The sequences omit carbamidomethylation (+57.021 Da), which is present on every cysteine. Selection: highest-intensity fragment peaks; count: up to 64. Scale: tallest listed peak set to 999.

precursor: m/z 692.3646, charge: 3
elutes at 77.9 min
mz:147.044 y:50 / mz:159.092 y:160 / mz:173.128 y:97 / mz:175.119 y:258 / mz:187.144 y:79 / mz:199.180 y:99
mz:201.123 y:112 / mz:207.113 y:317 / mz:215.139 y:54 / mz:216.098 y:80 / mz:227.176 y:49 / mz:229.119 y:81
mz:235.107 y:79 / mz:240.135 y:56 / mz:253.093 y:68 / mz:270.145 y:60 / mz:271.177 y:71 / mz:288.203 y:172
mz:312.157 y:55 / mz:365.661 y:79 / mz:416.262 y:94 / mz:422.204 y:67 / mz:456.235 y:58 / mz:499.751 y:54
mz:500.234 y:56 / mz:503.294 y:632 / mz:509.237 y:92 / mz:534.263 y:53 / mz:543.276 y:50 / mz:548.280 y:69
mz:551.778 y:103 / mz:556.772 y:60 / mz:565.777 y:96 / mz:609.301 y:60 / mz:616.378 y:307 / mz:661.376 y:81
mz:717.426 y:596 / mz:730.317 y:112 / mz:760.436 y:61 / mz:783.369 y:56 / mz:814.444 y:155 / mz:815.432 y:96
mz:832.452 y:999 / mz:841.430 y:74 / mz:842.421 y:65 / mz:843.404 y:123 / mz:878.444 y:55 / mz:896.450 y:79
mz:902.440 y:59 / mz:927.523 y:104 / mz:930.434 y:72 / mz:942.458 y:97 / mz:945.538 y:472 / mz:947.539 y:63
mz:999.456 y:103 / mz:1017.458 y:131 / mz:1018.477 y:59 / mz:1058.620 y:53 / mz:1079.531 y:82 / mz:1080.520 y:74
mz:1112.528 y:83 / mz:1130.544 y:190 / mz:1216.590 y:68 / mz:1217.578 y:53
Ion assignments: 175.119 y1 | 288.203 y2 | 416.262 y3 | 503.294 y4 | 616.378 y5 | 717.426 y6 | 832.452 y7 | 945.538 y8 | 1058.620 y9 | 235.107 b2 | 730.317 b6 | 365.661 b6²⁺ | 843.404 b7 | 422.204 b7²⁺ | 930.434 b8 | 1017.458 b9 | 509.237 b9²⁺ | 1130.544 b10 | 565.777 b10²⁺ | 271.177 y2-NH3 | 814.444 y7-H2O | 815.432 y7-NH3 | 927.523 y8-H2O | 999.456 b9-H2O | 500.234 b9-H2O²⁺ | 1112.528 b10-H2O | 556.772 b10-H2O²⁺ | 207.113 a2 | 902.440 a8 | 173.128 int. LS-CO | 187.144 int. TL-CO | 199.180 int. LL-CO | 201.123 int. LS | 215.139 int. TL | 216.098 int. SQ | 227.176 int. LL | 229.119 int. DL | 253.093 int. DH
Candidate: AYKDHDLSSLLDTLSQIR
Conf.: 0.99
Other contenders: none
Modifications: none
Theoretical neutral mass: 2074.0695 Da
Intensity explained: 78%
From protein: non-specific serine/threonine protein kinase (DPMN_129770, A0A9D4K0U8)
Protein's organism: Dreissena polymorpha
Neutral mass: 2074.072 Da
Order not shown by the fragments: A1-Y2, K3-D6

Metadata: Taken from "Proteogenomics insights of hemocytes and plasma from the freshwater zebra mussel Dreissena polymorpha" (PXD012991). This sample is of Dreissena polymorpha origin. The digest was prepared with trypsin. Instrument: Q Exactive.